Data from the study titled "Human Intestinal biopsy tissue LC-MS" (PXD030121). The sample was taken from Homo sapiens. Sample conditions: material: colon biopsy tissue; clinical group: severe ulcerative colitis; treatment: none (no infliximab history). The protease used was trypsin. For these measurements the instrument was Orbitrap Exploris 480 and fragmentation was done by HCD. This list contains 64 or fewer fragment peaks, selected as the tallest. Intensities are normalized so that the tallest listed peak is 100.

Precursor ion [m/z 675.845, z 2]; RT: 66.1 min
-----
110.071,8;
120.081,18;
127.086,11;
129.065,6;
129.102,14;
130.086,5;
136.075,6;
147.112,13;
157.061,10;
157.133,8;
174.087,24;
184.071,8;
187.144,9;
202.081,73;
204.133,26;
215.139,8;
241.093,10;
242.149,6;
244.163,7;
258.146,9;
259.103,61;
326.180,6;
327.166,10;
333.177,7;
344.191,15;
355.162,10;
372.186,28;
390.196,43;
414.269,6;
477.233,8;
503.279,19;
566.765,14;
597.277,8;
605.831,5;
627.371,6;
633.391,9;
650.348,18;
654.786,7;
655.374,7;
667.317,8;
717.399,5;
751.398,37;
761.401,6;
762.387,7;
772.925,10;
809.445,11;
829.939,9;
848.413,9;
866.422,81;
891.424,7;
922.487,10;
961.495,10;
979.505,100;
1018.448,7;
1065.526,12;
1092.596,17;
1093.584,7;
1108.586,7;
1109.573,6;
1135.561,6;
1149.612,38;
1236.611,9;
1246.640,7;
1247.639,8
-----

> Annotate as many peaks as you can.
y1 = 147.112, y2 = 204.133, y3 = 333.177, y4 = 390.196, y5 = 503.279, y6 = 650.348, y7 = 751.398, y8 = 866.422, y9 = 979.505, y10 = 1092.596, y11 = 1149.612, b2 = 202.081, b3 = 259.103, b4 = 372.186, b8 = 848.413, b9 = 961.495, y1-18 = 129.102, y1-17 = 130.086, b2-18 = 184.071, b3-18 = 241.093, b4-17 = 355.162, a2 = 174.087, a4 = 344.191, internal SGL = 258.146, internal LDTF = 477.233, immonium F = 120.081

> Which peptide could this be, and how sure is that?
{"NSGLLDTFIGEGK": 0.99}

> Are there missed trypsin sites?
None.

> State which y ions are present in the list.
y1, y2, y3, y4, y5, y6, y7, y8, y9, y10 and y11.

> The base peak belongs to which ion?
The peak at m/z 979.505 is assigned to y9, which represents the last 9 residues (LDTFIGEGK), charge 1+.

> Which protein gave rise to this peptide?
UTP--glucose-1-phosphate uridylyltransferase (UGP2, Q16851), residues 232 to 244.